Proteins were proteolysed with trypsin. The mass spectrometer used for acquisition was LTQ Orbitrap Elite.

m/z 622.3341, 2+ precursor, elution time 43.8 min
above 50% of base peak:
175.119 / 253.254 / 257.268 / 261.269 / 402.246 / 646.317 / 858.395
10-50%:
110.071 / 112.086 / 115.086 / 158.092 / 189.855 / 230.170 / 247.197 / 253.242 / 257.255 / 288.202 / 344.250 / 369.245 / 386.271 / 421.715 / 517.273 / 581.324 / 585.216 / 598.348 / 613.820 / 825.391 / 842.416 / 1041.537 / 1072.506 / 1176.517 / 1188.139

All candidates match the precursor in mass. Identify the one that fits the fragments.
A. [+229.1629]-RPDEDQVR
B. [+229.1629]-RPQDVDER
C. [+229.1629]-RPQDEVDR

Final answer: A, [+229.1629]-RPDEDQVR.

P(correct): 98%
Annotation: 112.086 (immonium R-NH3); 158.092 (y1-NH3); 175.119 (y1); 230.170 (tag ion); 386.271 (b1); 402.246 (y3); 421.715 (b5^2); 517.273 (y4); 581.324 (b3-NH3); 585.216 (PDEDQ internal); 598.348 (b3); 613.820 (p-NH3^2); 646.317 (y5); 825.391 (b5-NH3); 842.416 (b5); 858.395 (y7)